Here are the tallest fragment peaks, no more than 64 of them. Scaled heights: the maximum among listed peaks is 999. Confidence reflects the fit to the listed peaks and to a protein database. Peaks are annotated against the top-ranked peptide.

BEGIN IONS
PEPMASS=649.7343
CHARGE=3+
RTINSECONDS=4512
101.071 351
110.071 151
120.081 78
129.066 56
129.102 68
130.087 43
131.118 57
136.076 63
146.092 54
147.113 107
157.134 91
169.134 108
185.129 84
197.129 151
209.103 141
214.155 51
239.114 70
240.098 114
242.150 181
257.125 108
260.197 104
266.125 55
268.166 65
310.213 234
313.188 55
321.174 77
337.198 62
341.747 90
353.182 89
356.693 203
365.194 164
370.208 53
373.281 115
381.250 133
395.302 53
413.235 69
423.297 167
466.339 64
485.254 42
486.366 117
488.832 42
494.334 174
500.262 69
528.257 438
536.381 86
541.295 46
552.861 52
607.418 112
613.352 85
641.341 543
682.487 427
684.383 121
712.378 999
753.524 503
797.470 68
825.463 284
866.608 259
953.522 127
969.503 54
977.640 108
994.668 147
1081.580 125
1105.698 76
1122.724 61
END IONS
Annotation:
147.113: y1 +K
260.197: y2 +L
373.281: y3 +L
486.366: y4 +L
682.487: y6 +PV
341.747: y6^2
753.524: y7 +A
866.608: y8 +I
994.668: y9 +Q
1122.724: y10 +Q
209.103: b2 +HA
266.125: b3 +G
365.194: b4 +V
528.257: b5 +Y
641.341: b6 +I
321.174: b6^2
712.378: b7 +A
356.693: b7^2
825.463: b8 +L
413.235: b8^2
953.522: b9 +Q
1081.580: b10 +Q
541.295: b10^2
129.102: y1-H2O
130.087: y1-NH3
977.640: y9-NH3
1105.698: y10-NH3
337.198: a4
500.262: a5
684.383: a7
797.470: a8
129.066: internal-AG
157.134: internal-IA-CO
169.134: internal-PV-CO
185.129: internal-IA
197.129: internal-PV
214.155: internal-LQ-CO
242.150: internal-LQ
257.125: internal-QQ
268.166: internal-APV
310.213: internal-PVL
313.188: internal-ALQ
370.208: internal-LQQ
381.250: internal-IAPV
423.297: internal-PVLL
536.381: internal-PVLLL
101.071: imm(Q)
110.071: imm(H)
136.076: imm(Y)
Suggested sequence: HAGVYIALQQIAPVLLLK
How sure: 0.99
Alternative assignments: n/a
Mods: none
Monoisotopic mass: 1946.1717 Da
Error: +4.8 ppm
Bonds covered: 15 of 17
Observed mass: 1946.181 Da
Order not fixed by the main ion series: H1-A2, P13-V14

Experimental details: Proteolysis: trypsin. The fragmentation method was HCD.